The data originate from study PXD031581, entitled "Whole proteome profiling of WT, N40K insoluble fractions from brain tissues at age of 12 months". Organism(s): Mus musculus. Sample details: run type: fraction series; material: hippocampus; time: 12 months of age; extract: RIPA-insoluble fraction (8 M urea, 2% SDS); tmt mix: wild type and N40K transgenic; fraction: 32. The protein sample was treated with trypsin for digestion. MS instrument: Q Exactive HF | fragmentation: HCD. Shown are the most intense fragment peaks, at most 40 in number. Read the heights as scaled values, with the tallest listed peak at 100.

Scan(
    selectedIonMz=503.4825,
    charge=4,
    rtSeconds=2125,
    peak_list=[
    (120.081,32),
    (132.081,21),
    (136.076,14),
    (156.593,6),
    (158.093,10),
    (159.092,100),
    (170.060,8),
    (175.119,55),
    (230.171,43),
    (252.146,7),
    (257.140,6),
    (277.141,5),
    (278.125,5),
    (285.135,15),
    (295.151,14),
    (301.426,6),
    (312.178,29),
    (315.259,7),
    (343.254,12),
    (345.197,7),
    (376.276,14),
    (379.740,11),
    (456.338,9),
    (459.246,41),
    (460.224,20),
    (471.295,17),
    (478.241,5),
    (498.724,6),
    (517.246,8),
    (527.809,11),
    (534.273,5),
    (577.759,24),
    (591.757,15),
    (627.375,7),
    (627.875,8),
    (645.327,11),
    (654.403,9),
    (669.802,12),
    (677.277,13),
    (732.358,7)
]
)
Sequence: [+229.1629]-DDGC[+57.0215]YRGEPSWFHR, probability 99%
PTMs: a TMT 6/10/11-plex tag on the N-terminus and carbamidomethylation on C4; Molecular formula: C85[13C]4H124N25[15N]O26S; Theoretical neutral mass: 2009.9005 Da; Mass error: +0.2 ppm; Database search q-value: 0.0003; From protein: Transgelin-3 (Tagln3, Q9R1Q8); Residues: 140-153; Species: Mus musculus; Order not shown by the fragments: Y5-R6, G7-E8
Assignments: 175.119 y1 | 312.178 y2 | 156.593 y2(2+) | 459.246 y3 | 645.327 y4 | 732.358 y5 | 277.141 y6(3+) | 345.197 b1 | 460.224 b2 | 517.246 b3 | 677.277 b4 | 498.724 b6(2+) | 591.757 b8(2+) | 158.093 y1-17 | 295.151 y2-17 | 257.140 internal FH-28 | 285.135 internal FH | 120.081 F immonium | 136.076 Y immonium | 159.092 W immonium | 230.171 whole tag